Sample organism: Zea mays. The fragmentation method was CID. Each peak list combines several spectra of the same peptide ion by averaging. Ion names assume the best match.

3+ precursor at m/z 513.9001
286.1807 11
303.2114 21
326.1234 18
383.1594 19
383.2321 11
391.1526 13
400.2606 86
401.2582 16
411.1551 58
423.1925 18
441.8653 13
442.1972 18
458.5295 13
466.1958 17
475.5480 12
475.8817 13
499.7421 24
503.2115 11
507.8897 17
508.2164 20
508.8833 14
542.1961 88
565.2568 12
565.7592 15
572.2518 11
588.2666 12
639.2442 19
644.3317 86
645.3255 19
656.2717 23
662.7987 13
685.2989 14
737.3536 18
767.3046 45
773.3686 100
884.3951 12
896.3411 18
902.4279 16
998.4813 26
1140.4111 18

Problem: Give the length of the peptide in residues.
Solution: Length: 13 residues.

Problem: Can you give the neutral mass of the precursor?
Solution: 1538.678 Da; that is (m/z − 1.00728) times 3.

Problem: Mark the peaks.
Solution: 303.2114 y2 +KR, 400.2606 y3 +P, 644.3317 y5 +ED, 773.3686 y6 +E, 998.4813 y8 +PQ, 499.7421 y8^2, 565.2568 y9^2 +M, 441.8653 y11^3 +GH, 475.5480 y12^3 +T, 411.1551 b4, 542.1961 b5 +M, 639.2442 b6 +P, 767.3046 b7 +Q, 896.3411 b8 +E, 1140.4111 b10 +ED, 286.1807 y2-NH3, 383.2321 y3-NH3, 884.3951 y7-NH3, 383.1594 a4, 507.8897 parent-H2O^3, 508.2164 parent-NH3^3, 326.1234 GHM internal, 401.2582 y3 M+1, 442.1972 y11^3 M+1, 475.8817 y12^3 M+1, 565.7592 y9^2 M+1, 645.3255 y5 M+1

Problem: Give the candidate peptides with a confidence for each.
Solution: DTGHMPQEEDPKR, 0.99